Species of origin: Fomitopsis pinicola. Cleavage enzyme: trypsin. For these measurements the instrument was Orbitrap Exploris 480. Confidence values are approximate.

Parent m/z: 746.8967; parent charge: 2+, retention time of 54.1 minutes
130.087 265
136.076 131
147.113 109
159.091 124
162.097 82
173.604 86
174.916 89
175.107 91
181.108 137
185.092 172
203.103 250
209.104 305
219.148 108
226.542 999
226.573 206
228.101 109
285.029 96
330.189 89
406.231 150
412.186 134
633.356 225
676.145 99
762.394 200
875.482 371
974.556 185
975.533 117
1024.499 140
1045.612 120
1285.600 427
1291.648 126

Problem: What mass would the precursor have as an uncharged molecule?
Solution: Using (m/z − 1.00728) × 2, the mass is 1491.779 Da.

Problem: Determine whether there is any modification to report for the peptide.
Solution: No.

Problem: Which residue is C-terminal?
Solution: Lysine, K.

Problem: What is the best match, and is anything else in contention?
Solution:
#1 TTSGTAVIENLTTGK - almost certain

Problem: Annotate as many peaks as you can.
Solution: y1-NH3 at 130.087; y1 at 147.113; a2 at 175.107; b2-H2O at 185.092; b2 at 203.103; y4 at 406.231; y6 at 633.356; y7 at 762.394; y8 at 875.482; y9 at 974.556